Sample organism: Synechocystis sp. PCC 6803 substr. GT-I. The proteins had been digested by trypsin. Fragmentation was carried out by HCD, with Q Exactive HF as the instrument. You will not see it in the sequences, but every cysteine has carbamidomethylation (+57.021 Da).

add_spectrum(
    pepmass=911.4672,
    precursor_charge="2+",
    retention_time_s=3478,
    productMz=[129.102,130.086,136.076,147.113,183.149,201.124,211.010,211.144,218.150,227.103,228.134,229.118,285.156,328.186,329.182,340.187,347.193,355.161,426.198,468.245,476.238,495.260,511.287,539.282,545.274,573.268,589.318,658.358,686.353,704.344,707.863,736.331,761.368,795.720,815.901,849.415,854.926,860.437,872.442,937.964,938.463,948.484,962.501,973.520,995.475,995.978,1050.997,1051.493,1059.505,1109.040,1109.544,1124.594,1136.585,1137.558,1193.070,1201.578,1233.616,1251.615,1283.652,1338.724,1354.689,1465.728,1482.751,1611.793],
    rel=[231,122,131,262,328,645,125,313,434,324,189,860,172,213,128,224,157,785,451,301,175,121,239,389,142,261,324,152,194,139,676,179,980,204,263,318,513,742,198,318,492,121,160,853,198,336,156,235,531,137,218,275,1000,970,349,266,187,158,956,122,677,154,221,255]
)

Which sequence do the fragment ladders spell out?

The 2+ precursor at m/z 911.4672 corresponds to a neutral mass of 1820.920 Da.

y ladder (C-terminus first), start = water + proton (19.018):
y1 147.113: +128.095 = K
y2 218.150: +71.037 = A
y3 347.193: +129.043 = E
y4 476.238: +129.045 = E
y5 589.318: +113.080 = L/I
y6 704.344: +115.026 = D
y7 761.368: +57.024 = G
y8 860.437: +99.069 = V
y9 973.520: +113.083 = L/I
y10 1136.585: +163.065 = Y
y11 1283.652: +147.067 = F
y12 1354.689: +71.037 = A
y13 1482.751: +128.062 = Q
y14 1611.793: +129.042 = E
Mass difference, last y ion to MH+: 210.13 = a gap that may be L/I + P (this step gives no order)

Starting from a proton (1.007), the b series reads from the N-terminus:
b2 211.144: +210.137 = a gap that may be L/I + P (this step gives no order)
b3 340.187: +129.043 = E
b4 468.245: +128.058 = Q
b5 539.282: +71.037 = A
b6 686.353: +147.071 = F
b7 849.415: +163.062 = Y
b8 962.501: +113.086 = L/I
b 1233.616: +271.115 = a gap that may be D + R (this step gives no order)

Result: [gap 210.137]EQAFYLVGDLEEAK, incomplete where a mass is shown. Any L could be I.

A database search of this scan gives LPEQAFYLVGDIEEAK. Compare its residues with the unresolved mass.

210.137: LP, 210.137 by calculation
Its calculated mass is 1820.920 Da, and the precursor gives 1820.920.

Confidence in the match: confident
Marked peaks: y1-H2O = 129.102, y1-NH3 = 130.086, immonium Y = 136.076, y1 = 147.113, a2 = 183.149, y2-NH3 = 201.124, b2 = 211.144, y2 = 218.150, internal PE = 227.103, internal DI = 229.118, y3-H2O = 329.182, b3 = 340.187, y3 = 347.193, internal PEQ = 355.161, internal PEQA = 426.198, b4 = 468.245, y4 = 476.238, internal AFYL = 495.260, a5 = 511.287, b5 = 539.282, internal PEQAF = 573.268, y5 = 589.318, a6 = 658.358, b6 = 686.353, y6 = 704.344, internal PEQAFY = 736.331, y7 = 761.368, b7 = 849.415, y15 2+ = 854.926, y8 = 860.437, b8 = 962.501, y9 = 973.520, y10 = 1136.585, b11 = 1233.616, y11 = 1283.652, y12 = 1354.689, y13-NH3 = 1465.728, y13 = 1482.751, y14 = 1611.793